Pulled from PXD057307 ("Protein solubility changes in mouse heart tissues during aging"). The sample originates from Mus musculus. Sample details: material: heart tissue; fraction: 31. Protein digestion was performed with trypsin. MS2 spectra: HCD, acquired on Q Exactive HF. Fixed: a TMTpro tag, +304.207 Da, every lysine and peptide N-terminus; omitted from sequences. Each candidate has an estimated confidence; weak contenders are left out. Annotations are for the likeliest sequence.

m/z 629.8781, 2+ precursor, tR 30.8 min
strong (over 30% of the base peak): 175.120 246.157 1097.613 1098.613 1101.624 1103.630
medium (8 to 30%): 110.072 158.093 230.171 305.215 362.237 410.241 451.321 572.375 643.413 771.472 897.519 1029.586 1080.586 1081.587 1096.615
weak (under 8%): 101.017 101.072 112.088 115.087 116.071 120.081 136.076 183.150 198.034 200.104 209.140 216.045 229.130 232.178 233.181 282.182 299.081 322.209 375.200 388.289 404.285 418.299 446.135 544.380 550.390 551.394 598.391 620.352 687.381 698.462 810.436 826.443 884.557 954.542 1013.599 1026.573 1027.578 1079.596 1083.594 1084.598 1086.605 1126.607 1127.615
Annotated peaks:
101.07: immonium Q
112.09: immonium R-NH3
158.09: y1-NH3
175.12: y1
229.13: y2-NH3
246.16: y2
282.18: int PLA
305.22: tag ion
362.24: b1
375.20: y3
410.24: int PLAQ
544.38: a3
572.38: b3
643.41: b4
687.38: y6
771.47: b5
884.56: b6
897.52: y8
1013.60: b7
Plausible peptides: {"GPLAQIEAR": "99%"}
Matched intensity: 31%; Cleavages seen: 7 of 8; Protein: Protein-cysteine N-palmitoyltransferase HHAT-like protein (Hhatl, Q9D1G3); Observed mass: 1257.742 Da; Residues the ladder does not order: P2-L3